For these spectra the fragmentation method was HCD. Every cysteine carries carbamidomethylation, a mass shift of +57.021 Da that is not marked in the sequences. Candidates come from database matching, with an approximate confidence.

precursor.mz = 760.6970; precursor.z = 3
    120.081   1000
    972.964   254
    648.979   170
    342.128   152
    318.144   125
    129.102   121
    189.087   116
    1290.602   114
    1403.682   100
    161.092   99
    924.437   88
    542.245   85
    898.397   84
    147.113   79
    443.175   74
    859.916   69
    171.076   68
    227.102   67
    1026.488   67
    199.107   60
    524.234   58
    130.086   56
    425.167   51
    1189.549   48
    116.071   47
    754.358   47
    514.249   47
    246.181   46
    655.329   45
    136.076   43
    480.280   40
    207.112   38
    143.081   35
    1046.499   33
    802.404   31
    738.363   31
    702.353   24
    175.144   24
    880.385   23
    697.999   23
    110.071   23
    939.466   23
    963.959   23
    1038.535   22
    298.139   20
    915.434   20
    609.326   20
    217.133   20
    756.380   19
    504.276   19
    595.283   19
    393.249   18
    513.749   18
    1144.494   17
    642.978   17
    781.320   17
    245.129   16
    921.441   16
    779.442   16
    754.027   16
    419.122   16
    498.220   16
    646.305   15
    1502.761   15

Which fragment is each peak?
147.113 is y(1), 246.181 is y(2), 393.249 is y(3), 480.280 is y(4), 609.326 is y(5), 738.363 is y(6), 898.397 is y(7), 1026.488 is y(8), 513.749 is y(8)++, 1189.549 is y(9), 595.283 is y(9)++, 1290.602 is y(10), 1403.682 is y(11), 702.353 is y(11)++, 1502.761 is y(12), 802.404 is y(13)++, 859.916 is y(14)++, 924.437 is y(15)++, 972.964 is y(16)++, 648.979 is y(16)+++, 1046.499 is y(17)++, 697.999 is y(17)+++, 189.087 is b(2), 129.102 is y(1)-H2O, 130.086 is y(1)-NH3, 880.385 is y(7)-H2O, 915.434 is y(15)-H2O++, 963.959 is y(16)-H2O++, 171.076 is b(2)-H2O, 318.144 is b(3)-H2O, 161.092 is a(2), 199.107 is int(PE-CO), 217.133 is int(FP-CO), 227.102 is int(PE), 245.129 is int(FP), 342.128 is int(PED), 419.122 is int(CEE), 443.175 is int(PEDT), 542.245 is int(PEDTV), 655.329 is int(PEDTVI), 120.081 is immonium F, 136.076 is immonium Y

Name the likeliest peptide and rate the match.
TSFPEDTVITYKCEESFVK, probability 99%